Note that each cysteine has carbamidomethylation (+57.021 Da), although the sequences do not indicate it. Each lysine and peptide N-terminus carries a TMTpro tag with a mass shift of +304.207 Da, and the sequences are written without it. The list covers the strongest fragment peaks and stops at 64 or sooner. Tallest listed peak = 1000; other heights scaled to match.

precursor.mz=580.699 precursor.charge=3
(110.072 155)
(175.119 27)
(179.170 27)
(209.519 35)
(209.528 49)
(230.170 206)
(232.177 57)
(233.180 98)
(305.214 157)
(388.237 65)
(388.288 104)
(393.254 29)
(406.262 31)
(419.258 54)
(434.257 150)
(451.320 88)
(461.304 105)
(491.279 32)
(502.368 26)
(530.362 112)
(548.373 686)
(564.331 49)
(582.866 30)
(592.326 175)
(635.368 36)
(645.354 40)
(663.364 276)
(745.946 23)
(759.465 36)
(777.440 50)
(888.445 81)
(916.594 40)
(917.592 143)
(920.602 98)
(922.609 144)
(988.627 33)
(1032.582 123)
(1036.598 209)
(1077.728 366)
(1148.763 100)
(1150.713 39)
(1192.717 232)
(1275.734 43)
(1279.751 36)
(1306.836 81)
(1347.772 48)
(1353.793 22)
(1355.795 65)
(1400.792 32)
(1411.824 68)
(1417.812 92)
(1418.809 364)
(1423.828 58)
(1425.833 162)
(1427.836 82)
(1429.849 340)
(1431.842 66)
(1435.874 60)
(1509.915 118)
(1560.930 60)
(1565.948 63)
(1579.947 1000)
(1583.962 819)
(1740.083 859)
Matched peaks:
mz,ion
451.320,y1 +K
548.373,y2 +P
1077.728,y4 +PK
1148.763,y5 +A
1306.836,y7 +GT
434.257,b1 +E
491.279,b2 +G
592.326,b3 +T
663.364,b4 +A
1192.717,b6 +PK
530.362,y2-H2O
645.354,b4-H2O
406.262,a1
564.331,a3
635.368,a4
1740.083,prec
305.214,tag ion
First choice: EGTAPKPK 99%
PTMs: only the fixed ones
Chemical formula: C60[13C]21H137N13[15N]6O21
Share of listed intensity explained: 38%
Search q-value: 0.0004
Order not shown by the fragments: P5-K6

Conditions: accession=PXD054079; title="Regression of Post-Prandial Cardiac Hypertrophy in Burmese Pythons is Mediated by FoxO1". The sample was taken from Python bivittatus. Digestion of the proteins employed trypsin. The measurements were made on Q Exactive HF-X. Processing: isotope clusters collapsed and converted to charge 1; other peaks left as measured.